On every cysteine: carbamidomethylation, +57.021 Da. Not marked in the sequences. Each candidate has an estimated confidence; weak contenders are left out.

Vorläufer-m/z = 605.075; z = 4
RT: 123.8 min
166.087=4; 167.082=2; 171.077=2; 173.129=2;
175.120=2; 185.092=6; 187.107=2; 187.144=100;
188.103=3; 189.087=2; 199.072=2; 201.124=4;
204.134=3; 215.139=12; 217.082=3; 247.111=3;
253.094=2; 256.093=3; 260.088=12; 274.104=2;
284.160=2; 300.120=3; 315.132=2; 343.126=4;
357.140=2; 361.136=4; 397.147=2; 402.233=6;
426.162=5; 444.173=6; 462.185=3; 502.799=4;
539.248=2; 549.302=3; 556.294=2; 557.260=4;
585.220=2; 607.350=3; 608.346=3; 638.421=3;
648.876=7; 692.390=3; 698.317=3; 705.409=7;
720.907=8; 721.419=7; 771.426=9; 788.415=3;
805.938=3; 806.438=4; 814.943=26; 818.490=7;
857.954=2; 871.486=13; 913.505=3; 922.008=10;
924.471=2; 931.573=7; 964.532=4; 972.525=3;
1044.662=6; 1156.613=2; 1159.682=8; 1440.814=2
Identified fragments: a2 (187.144) | y15++ (814.943) | y16++ (871.486) | b2 (215.139) | int SGD (260.088) | y17++ (922.008) | y14++ (771.426) | y10 (1159.682) | y13++ (720.907) | y11++ (648.876) | y6 (705.409) | y7 (818.490) | y8 (931.573) | y9 (1044.662) | y4 (402.233) | y15-NH3++ (806.438) | int IS (201.124) | b6-H2O (557.260) | int SGDT (361.136) | int DT (217.082) | y17-NH3++ (913.505) | y12++ (692.390) | y2 (204.134) | y15-H2O++ (805.938) | y18++ (972.525) | int GDT-H2O (256.093) | y5 (549.302) | int ST (189.087) | int ST-H2O (171.077) | int HD (253.094) | int IS-CO (173.129) | b3-H2O (284.160) | int GDT (274.104) | int DT-H2O (199.072) | y13 (1440.814) | int GSHD (397.147) | y2-NH3 (187.107)
Proposed peptide: TISGDTTLSTGSHDLLIRFPTGK - 99%
Modified residues: none
Formula: C105H173N29O36
Backbone bonds with an ion: 17 of 22
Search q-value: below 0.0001
Protein: UBX domain-containing protein (CELE_H40L08.1, O45628)
Location: 338-360
Protein's organism: Caenorhabditis elegans
Precursor neutral mass: 2416.271 Da
Residues whose order the peaks leave open: T1-I2, S3-D5, P20-T21, G22-K23

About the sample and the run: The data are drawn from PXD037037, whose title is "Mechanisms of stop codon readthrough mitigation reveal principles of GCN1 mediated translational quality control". The study covers Caenorhabditis elegans and Homo sapiens. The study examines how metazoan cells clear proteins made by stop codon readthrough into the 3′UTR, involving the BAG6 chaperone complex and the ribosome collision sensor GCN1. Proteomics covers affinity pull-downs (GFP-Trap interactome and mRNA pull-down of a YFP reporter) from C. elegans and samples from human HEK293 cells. The digest was prepared with trypsin. How were the spectra acquired? On Q Exactive HF, using HCD.